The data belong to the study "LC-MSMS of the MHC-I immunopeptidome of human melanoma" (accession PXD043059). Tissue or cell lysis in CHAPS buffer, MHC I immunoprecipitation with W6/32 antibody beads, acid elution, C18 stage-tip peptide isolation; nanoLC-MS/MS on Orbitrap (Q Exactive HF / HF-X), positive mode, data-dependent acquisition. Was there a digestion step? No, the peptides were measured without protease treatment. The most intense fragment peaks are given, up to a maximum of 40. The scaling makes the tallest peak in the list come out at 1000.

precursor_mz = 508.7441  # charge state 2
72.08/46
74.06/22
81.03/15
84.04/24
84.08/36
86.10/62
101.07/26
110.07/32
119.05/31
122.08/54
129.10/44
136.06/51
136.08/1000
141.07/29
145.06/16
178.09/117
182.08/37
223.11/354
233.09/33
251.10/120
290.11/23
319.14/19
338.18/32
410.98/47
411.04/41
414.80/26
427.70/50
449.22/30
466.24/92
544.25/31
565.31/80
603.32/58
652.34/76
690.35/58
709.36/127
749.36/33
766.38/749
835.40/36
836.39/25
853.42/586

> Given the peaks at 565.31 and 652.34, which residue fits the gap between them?
The residue mass of serine (S) is 87.03, which matches the gap of 87.03.

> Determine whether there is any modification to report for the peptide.
No.

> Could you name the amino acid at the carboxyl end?
The residue is tyrosine (Y).

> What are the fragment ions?
mz,ion
182.08,y1 +Y
338.18,y2 +R
466.24,y3 +Q
565.31,y4 +V
652.34,y5 +S
709.36,y6 +G
766.38,y7 +G
853.42,y8 +S
251.10,b2 +YS
835.40,b8
449.22,y3-NH3
749.36,y7-NH3
836.39,y8-NH3
233.09,b2-H2O
290.11,b3-H2O
223.11,a2
145.06,int SG
72.08,imm. V
84.04,imm. Q-NH3
101.07,imm. Q
136.08,imm. Y

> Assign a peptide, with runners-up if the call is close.
YSGGSVQRY
Probability correct: 99%
Competing matches: n/a

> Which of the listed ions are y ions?
y1, y2, y3, y4, y5, y6, y7 and y8.

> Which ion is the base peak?
What appears at m/z 136.08 is imm. Y, namely the immonium ion of tyrosine.